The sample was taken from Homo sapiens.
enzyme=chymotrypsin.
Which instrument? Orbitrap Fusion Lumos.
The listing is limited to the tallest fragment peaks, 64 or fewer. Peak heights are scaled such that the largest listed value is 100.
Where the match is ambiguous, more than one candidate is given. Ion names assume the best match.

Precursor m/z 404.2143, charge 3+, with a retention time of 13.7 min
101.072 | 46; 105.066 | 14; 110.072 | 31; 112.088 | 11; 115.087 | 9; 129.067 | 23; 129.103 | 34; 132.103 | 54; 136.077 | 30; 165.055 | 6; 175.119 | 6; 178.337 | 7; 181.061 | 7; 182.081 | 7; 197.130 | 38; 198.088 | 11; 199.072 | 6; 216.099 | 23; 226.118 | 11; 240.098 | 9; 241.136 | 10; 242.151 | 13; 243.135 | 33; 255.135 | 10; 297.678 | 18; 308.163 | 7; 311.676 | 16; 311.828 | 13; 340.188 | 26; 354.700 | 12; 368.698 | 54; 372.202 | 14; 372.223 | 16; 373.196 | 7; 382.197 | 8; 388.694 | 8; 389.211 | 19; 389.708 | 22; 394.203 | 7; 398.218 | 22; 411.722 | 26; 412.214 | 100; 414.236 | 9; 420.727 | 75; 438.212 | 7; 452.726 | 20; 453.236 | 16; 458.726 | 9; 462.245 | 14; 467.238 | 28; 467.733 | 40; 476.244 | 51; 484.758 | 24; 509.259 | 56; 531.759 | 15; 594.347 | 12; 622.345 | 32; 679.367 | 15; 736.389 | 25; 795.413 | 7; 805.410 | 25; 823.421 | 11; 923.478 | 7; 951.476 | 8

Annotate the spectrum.
101.072 [imm(Q)]; 110.072 [imm(H)]; 112.088 [imm(R-NH3)]; 132.103 [y1]; 198.088 [b2-H2O]; 199.072 [b2-NH3]; 216.099 [b2]; 242.151 [y2-H2O]; 243.135 [y2-NH3]; 255.135 [b4²⁺]; 311.676 [b5²⁺]; 340.188 [b6²⁺]; 368.698 [b7²⁺]; 372.202 [b3]; 398.218 [p-H2O³⁺]; 412.214 [b8²⁺]; 467.238 [b9-H2O²⁺]; 467.733 [b9-NH3²⁺]; 476.244 [b9²⁺]; 509.259 [b4]; 531.759 [b10-NH3²⁺]; 594.347 [a5]; 622.345 [b5]; 679.367 [b6]; 736.389 [b7]; 805.410 [b8-H2O]; 823.421 [b8]; 951.476 [b9]

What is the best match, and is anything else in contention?
SQRHLGGSQQL
Certainty: 0.99

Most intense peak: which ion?
The peak at m/z 412.214 comes from b8²⁺, that is, the first 8 residues (SQRHLGGS), charge 2+.

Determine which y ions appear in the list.
y1.